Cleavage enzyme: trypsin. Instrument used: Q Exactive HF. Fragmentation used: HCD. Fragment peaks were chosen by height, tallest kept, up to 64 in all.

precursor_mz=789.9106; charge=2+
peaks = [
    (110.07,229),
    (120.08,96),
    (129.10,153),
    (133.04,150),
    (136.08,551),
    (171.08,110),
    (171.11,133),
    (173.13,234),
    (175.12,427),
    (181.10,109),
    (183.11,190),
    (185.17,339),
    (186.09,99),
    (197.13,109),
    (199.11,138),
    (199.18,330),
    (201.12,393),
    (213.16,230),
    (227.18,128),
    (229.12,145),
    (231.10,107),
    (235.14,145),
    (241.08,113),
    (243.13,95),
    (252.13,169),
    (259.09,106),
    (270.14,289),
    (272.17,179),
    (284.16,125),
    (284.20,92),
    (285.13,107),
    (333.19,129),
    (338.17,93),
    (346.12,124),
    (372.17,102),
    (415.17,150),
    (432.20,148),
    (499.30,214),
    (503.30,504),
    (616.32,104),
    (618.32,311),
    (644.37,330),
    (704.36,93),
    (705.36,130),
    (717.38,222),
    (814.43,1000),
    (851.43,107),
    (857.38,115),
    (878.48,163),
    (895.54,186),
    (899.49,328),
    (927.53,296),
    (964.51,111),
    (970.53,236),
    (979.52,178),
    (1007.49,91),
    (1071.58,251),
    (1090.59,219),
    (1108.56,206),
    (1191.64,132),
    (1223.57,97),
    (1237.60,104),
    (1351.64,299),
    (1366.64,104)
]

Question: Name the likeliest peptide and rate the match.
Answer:
* VLEEETSFPLTTGR (very high)

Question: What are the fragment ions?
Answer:
175.12: y1
333.19: y3
644.37: y6
878.48: y8
979.52: y9
1108.56: y10
1237.60: y11
1366.64: y12
213.16: b2
185.17: a2
120.08: F immonium

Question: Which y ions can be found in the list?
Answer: y1, y3, y6, y8, y9, y10, y11 and y12.

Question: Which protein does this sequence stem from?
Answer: Phosphodiesterase (PDE2A, A0ABI7ZMG5), residues 283 to 296.